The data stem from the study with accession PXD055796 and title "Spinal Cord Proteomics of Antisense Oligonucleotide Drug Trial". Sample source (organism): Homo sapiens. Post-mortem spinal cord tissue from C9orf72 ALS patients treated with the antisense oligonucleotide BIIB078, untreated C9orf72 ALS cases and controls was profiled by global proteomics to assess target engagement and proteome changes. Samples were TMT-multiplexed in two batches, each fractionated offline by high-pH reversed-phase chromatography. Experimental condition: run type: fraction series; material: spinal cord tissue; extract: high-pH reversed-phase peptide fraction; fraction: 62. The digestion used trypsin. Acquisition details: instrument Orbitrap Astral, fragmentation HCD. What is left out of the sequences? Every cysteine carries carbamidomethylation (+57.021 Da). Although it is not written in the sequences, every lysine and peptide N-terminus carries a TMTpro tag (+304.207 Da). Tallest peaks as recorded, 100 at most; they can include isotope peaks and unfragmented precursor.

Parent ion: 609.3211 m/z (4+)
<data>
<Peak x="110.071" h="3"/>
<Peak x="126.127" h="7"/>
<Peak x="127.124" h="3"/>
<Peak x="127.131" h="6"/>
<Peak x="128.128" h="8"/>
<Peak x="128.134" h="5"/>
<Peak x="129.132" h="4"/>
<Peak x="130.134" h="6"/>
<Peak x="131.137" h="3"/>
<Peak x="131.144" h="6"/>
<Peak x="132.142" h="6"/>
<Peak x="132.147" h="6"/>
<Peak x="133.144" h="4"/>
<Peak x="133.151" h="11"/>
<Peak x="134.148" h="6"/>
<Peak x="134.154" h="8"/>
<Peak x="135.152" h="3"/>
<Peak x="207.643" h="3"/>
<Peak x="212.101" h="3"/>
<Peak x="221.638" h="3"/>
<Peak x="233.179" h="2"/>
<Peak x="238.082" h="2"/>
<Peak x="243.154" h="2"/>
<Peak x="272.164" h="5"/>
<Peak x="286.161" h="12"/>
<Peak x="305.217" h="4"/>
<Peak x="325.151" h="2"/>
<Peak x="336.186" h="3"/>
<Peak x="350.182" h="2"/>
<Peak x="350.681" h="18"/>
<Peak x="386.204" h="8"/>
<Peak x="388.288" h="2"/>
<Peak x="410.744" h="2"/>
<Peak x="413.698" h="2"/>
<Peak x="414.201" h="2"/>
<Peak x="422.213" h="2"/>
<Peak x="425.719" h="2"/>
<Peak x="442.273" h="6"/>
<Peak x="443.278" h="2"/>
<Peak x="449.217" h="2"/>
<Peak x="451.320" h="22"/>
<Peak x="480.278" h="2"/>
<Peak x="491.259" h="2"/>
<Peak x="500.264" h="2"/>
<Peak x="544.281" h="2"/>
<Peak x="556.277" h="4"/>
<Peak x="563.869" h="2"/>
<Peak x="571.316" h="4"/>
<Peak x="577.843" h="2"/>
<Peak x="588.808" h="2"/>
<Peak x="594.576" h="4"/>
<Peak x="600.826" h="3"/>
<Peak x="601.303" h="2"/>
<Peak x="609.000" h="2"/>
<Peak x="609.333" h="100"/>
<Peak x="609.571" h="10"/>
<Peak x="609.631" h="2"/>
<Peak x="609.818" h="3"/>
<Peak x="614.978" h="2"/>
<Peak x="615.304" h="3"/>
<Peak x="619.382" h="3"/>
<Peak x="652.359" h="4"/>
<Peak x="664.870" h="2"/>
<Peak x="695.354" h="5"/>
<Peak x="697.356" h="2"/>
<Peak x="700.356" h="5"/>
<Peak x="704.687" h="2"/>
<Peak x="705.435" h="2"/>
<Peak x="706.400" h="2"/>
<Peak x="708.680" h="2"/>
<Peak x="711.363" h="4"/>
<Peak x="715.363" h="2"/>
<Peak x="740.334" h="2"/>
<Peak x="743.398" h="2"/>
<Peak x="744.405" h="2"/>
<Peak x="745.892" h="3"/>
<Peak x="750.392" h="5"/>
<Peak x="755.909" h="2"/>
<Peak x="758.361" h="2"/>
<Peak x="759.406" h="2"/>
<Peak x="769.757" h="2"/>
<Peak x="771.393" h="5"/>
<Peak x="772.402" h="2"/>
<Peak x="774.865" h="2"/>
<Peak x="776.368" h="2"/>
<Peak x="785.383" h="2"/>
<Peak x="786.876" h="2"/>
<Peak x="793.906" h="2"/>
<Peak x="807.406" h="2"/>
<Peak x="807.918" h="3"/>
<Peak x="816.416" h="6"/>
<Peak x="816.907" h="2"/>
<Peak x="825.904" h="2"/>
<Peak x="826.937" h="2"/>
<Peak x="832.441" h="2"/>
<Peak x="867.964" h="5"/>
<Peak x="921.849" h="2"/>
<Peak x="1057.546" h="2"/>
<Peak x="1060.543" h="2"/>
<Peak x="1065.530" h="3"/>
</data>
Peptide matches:
* HEEAPGHRPTTNPN[Ammonia-loss]ASK, probability 55%
* HEEAPGHRPTTN[Ammonia-loss]PNASK, probability 10%
Peak assignments for the leading candidate: immonium H = 110.07 | reporter = 126.13 | reporter = 127.12 | reporter = 127.13 | reporter = 128.13 | reporter = 128.13 | reporter = 129.13 | reporter = 130.13 | reporter = 131.14 | reporter = 131.14 | reporter = 132.14 | reporter = 132.15 | reporter = 133.14 | reporter = 133.15 | reporter = 134.15 | reporter = 134.15 | reporter = 135.15 | internal NP = 212.10 | b1²⁺ = 221.64 | b2²⁺ = 286.16 | b3²⁺ = 350.68 | b4²⁺ = 386.20 | internal PTTN = 414.20 | b5-H2O²⁺ = 425.72 | b1 = 442.27 | b1 M+1 = 443.28 | y1 = 451.32 | b2 = 571.32 | b8-NH3²⁺ = 601.30 | b3 = 700.36 | y4 = 706.40 | a4 = 743.40 | a4 M+1 = 744.41 | b11-H2O²⁺ = 750.39 | b4 = 771.39 | b4 M+1 = 772.40 | b12-H2O²⁺ = 807.41 | b12²⁺ = 816.42 | y13²⁺ = 832.44 | y14²⁺ = 867.96